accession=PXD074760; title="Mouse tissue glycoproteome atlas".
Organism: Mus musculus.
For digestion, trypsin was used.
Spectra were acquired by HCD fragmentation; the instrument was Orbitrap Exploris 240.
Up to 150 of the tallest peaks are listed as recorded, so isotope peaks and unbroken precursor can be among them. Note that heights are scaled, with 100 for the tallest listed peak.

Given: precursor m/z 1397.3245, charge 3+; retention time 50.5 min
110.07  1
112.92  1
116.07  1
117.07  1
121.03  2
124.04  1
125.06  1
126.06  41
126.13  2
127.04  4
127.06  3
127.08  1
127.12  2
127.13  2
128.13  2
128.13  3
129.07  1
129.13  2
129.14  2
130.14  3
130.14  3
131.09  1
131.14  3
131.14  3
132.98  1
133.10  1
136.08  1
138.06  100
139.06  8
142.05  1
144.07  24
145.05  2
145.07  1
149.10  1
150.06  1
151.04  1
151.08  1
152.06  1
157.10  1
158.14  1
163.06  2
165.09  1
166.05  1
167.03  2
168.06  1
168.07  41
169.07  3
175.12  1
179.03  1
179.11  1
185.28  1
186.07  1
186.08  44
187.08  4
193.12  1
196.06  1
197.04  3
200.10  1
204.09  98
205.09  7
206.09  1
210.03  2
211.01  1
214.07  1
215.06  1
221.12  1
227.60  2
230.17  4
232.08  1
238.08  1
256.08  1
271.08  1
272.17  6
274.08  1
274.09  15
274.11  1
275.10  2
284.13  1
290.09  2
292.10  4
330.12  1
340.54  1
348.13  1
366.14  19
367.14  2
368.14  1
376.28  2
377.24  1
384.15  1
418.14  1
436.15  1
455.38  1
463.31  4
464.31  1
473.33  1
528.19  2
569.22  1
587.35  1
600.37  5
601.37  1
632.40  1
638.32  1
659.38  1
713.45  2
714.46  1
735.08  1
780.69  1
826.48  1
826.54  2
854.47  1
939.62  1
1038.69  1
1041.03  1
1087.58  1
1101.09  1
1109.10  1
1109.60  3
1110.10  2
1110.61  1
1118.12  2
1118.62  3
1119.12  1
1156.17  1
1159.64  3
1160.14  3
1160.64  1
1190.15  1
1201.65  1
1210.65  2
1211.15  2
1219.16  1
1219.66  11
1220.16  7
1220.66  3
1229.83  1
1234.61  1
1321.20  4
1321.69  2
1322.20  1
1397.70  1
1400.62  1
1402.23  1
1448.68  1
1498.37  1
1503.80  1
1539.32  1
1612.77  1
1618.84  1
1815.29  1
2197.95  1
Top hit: (+229.16)-FTC(+57.02)NQTTDVIIIHSK(+229.16) carrying about 1955 Da of N-glycan of unsettled composition [probable, 90%]
Assignments:
- 110.07: Imm-H
- 126.13: reporter
- 127.12: reporter
- 127.13: reporter
- 128.13: reporter
- 128.13: reporter
- 129.13: reporter
- 129.14: reporter
- 130.14: reporter
- 130.14: reporter
- 131.14: reporter
- 131.14: reporter
- 138.06: ox HexNAc fragment
- 139.06: ox HexNAc fragment isotope
- 144.07: ox HexNAc fragment
- 145.07: ox HexNAc fragment isotope
- 168.07: ox HexNAc-2H2O
- 169.07: ox HexNAc-2H2O isotope
- 186.08: ox HexNAc-H2O
- 187.08: ox HexNAc-H2O isotope
- 204.09: ox HexNAc
- 205.09: ox HexNAc isotope
- 206.09: ox HexNAc 2nd isotope
- 230.17: cleaved tag
- 274.09: ox NeuAc-H2O
- 275.10: ox NeuAc-H2O isotope
- 292.10: ox NeuAc
- 366.14: ox HexHexNAc
- 367.14: ox HexHexNAc isotope
- 368.14: ox HexHexNAc 2nd isotope
- 376.28: y1
- 463.31: y2
- 464.31: y2 isotope
- 528.19: ox Hex2HexNAc
- 600.37: y3
- 601.37: y3 isotope
- 713.45: y4
- 714.46: y4 isotope
- 826.54: y5
- 1118.12: Y0 2+
- 1118.62: Y0 2+ isotope
- 1119.12: Y0 2+ 2nd isotope
- 1219.66: Y1 2+
- 1220.16: Y1 2+ isotope
- 1220.66: Y1 2+ 2nd isotope
- 1321.20: Y2 2+
- 1321.69: Y2 2+ isotope
- 1322.20: Y2 2+ 2nd isotope